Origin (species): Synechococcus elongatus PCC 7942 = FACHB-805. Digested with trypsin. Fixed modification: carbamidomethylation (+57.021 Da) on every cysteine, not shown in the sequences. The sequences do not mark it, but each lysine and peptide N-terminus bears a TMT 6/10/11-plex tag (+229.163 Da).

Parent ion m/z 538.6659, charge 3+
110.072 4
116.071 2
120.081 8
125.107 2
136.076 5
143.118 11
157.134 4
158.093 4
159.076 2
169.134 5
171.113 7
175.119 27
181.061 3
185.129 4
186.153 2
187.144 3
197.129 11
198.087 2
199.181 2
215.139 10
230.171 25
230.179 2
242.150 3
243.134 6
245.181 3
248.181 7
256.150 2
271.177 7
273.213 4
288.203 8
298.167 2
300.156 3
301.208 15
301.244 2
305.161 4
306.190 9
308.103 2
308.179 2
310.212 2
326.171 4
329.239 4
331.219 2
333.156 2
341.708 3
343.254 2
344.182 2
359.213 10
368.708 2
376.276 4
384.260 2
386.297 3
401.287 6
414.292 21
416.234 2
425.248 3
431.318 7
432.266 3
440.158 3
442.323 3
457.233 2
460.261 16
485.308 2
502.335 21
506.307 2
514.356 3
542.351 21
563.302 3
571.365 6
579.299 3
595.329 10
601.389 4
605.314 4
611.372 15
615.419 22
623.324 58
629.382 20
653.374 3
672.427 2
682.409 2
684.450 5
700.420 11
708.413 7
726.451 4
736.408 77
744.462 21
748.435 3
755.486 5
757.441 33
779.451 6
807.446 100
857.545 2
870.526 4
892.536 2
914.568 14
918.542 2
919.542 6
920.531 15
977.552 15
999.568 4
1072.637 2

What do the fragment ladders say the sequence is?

The precursor m/z of 538.6659 at charge 3+ translates to a neutral mass of 1612.976 Da.

Here is the y series, read from the C-terminus and starting from water plus a proton (19.018):
y1 175.119: +156.101 = R
y2 288.203: +113.084 = L/I
y3 401.287: +113.084 = L/I
y4 502.335: +101.048 = T
y5 615.419: +113.084 = L/I
y6 744.462: +129.043 = E
y7 857.545: +113.083 = L/I
y8 914.568: +57.023 = G
y10 1072.637: +158.069 = a gap that fits A + S, or G + T (order open)
Step from the final y ion to the whole peptide (MH+): 541.35 = perhaps R + R, after taking off the terminal +229.16

Take a proton (1.007) as the start and read the b series from the N-terminus:
b1 301.208: +300.201 = A with the terminal +229.16
b2 414.292: +113.084 = L/I
b3 542.351: +128.059 = Q
b4 629.382: +87.031 = S
b5 700.420: +71.038 = A
b6 757.441: +57.021 = G
b7 870.526: +113.085 = L/I
b8 999.568: +129.042 = E

The match is the peptide ALQSAGLEITLIR. Its calculated mass is 1612.971 Da. Note that the steps do not separate L from I.

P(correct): 99%
Ions assigned: 175.119 y1+, 288.203 y2+, 401.287 y3+, 502.335 y4+, 615.419 y5+, 744.462 y6+, 857.545 y7+, 914.568 y8+, 1072.637 y10+, 301.208 b1+, 414.292 b2+, 542.351 b3+, 629.382 b4+, 700.420 b5+, 757.441 b6+, 870.526 b7+, 999.568 b8+, 158.093 y1-NH3+, 271.177 y2-NH3+, 384.260 y3-NH3+, 485.308 y4-NH3+, 726.451 y6-H2O+, 611.372 b4-H2O+, 682.409 b5-H2O+, 273.213 a1+, 386.297 a2+, 514.356 a3+, 601.389 a4+, 672.427 a5+, 242.150 int AGL, 300.156 int GLE, 326.171 int EIT-H2O, 344.182 int EIT, 230.171 tag ion